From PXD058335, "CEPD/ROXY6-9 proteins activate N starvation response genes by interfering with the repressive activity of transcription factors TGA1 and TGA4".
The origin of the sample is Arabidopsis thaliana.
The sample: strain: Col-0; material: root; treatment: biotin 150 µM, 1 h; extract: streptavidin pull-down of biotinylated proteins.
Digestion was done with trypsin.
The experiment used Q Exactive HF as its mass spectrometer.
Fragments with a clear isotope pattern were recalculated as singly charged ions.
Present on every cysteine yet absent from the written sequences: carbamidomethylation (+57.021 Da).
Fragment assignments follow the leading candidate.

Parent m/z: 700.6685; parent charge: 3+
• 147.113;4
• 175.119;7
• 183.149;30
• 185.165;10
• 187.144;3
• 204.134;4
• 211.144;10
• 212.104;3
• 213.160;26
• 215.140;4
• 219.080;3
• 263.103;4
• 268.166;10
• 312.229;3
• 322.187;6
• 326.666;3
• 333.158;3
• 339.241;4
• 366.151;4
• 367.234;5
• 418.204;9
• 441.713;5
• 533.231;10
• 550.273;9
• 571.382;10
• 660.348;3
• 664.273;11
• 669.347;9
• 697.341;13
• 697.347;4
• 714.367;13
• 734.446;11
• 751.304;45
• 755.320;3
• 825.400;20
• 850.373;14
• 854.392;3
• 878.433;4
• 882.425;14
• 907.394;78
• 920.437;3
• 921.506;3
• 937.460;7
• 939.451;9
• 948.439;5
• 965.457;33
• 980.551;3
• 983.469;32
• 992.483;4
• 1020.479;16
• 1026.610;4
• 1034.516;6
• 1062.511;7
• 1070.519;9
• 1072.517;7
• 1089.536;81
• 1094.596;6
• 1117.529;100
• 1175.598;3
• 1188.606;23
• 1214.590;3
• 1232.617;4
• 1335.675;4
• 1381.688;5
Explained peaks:
m/z 175.12: y1
m/z 418.20: y3
m/z 533.23: y4
m/z 664.27: y5
m/z 751.30: y6
m/z 850.37: y7
m/z 907.39: y8
m/z 1020.48: y9
m/z 1117.53: y10
m/z 322.19: b3
m/z 550.27: b6
m/z 697.34: b7
m/z 825.40: b8
m/z 882.43: b9
m/z 441.71: b9^2+
m/z 983.47: b10
m/z 965.46: b10-18
m/z 1062.51: b11-18
m/z 1175.60: b12-18
m/z 1232.62: b13-18
m/z 669.35: a7
m/z 183.15: int PI-28
m/z 211.14: int PI
m/z 219.08: int SM
m/z 268.17: int PIG
m/z 333.16: int FQG
m/z 366.15: int HGGN
m/z 367.23: int PIGV
ID: AIHGGNFQGTPIGVSMDNT(+27.99)R, probable
Modified residues: formylation on T19; Chemical formula: C88H138N28O30S; Calculated mass: 2098.9854 Da; Mass error: -0.8 ppm; Matched intensity: 63%; Backbone bonds with an ion: 14 of 19; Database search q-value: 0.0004; Neutral mass: 2098.984 Da; Residues whose order the peaks leave open: A1-H3, G4-N6, N18-T19